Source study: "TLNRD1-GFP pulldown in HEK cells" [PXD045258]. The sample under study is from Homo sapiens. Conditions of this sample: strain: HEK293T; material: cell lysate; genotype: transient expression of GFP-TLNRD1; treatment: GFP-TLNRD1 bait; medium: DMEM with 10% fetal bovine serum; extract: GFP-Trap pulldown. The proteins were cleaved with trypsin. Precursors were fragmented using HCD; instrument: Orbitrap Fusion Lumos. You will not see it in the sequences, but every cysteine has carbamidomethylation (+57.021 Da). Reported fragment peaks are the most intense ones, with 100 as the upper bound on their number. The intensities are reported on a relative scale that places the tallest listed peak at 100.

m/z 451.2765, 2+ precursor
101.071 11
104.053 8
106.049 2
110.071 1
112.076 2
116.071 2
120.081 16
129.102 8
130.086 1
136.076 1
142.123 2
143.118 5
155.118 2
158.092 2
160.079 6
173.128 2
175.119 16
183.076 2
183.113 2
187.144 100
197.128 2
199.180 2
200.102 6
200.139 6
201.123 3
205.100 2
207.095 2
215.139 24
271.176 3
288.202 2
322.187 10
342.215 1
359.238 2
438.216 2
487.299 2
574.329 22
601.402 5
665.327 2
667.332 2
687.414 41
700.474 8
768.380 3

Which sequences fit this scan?
TLLSQALR, probability 0.99

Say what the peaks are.
a2: 187.144
y6: 687.414
b2: 215.139
y5: 574.329
y1: 175.119
imm. Q: 101.071
internal QA: 200.102
y2-17: 271.176
internal LS: 201.123
y4: 487.299
y3: 359.238
internal LS-18: 183.113
internal LS-28: 173.128
b2-18: 197.128
y2: 288.202
y1-17: 158.092
y3-17: 342.215